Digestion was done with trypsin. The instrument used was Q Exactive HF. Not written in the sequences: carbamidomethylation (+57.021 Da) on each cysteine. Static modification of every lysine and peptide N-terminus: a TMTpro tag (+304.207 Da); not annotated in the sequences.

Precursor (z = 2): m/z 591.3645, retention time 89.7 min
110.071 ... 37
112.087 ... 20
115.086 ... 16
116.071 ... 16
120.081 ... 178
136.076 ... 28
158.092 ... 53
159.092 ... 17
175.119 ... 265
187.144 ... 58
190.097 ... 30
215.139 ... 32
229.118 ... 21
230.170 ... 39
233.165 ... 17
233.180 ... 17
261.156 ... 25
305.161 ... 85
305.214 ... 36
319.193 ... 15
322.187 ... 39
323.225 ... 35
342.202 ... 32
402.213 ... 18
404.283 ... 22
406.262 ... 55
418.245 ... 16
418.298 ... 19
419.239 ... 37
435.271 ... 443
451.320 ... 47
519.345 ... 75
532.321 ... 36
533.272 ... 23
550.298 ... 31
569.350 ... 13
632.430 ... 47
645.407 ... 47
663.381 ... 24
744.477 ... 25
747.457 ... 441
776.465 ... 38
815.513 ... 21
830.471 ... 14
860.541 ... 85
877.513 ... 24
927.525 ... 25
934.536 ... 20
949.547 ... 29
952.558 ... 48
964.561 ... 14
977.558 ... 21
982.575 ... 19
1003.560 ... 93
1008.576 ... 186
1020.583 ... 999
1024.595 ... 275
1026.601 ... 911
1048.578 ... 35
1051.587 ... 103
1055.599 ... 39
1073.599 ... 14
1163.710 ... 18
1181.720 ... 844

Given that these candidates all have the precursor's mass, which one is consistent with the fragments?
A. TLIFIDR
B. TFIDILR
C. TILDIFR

Option C.

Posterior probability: 99%
Interpreted peaks: 112.087 immonium R-NH3, 120.081 immonium F, 158.092 y1-NH3, 175.119 y1, 305.161 y2-NH3, 305.214 whole tag, 322.187 y2, 342.202 int. ILD, 406.262 b1, 418.245 y3-NH3, 435.271 y3, 519.345 b2, 533.272 y4-NH3, 550.298 y4, 632.430 b3, 663.381 y5, 747.457 b4, 776.465 y6, 860.541 b5, 1181.720 parent